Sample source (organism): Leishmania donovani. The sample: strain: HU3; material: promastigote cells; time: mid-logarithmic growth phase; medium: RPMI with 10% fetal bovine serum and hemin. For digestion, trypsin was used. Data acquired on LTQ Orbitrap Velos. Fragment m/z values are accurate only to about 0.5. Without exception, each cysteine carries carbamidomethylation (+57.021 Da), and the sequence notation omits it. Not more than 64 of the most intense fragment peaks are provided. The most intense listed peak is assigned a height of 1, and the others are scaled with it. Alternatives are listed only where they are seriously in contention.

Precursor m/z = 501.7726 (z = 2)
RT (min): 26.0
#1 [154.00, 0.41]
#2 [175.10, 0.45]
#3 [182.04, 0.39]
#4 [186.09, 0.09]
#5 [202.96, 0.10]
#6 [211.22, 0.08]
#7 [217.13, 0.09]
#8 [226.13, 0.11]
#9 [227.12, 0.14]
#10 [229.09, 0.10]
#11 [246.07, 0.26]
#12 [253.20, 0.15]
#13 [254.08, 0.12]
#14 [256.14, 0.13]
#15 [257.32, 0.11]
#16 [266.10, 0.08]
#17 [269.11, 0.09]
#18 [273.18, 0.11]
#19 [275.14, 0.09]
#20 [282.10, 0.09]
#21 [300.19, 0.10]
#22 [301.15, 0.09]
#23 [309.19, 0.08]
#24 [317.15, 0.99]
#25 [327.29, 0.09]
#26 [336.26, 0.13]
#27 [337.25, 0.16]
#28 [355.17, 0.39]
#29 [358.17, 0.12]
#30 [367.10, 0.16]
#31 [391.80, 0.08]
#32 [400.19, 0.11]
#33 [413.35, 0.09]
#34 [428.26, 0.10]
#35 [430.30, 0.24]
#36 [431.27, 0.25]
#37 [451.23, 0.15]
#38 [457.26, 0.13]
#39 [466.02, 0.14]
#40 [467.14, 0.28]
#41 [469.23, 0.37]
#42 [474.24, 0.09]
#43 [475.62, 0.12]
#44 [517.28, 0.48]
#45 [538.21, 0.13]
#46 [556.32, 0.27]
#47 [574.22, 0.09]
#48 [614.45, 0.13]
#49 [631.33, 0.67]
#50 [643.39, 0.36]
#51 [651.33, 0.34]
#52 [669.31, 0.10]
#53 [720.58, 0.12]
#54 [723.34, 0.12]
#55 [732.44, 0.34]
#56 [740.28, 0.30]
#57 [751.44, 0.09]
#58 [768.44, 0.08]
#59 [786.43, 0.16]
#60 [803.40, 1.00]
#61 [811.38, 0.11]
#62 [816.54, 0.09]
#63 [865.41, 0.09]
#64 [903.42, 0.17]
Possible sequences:
* QAATNSLAAR (0.99)
Mods: none
Chemical formula: C40H71N15O15
Precursor mass error: +5.2 ppm
Share of listed intensity explained: 45%
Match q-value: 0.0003
Precursor neutral mass: 1001.531 Da
Stretches of unproven order: Q1-A2
Annotated peaks: y1 at 175.10, y2 at 246.07, y3 at 317.15, y4 at 430.30, y5 at 517.28, y6 at 631.33, y7 at 732.44, y8 at 803.40, y2-NH3 at 229.09, y8-NH3 at 786.43, b2-H2O at 182.04, b3-H2O at 253.20, b4-NH3 at 355.17, b7-NH3 at 669.31, b9-NH3 at 811.38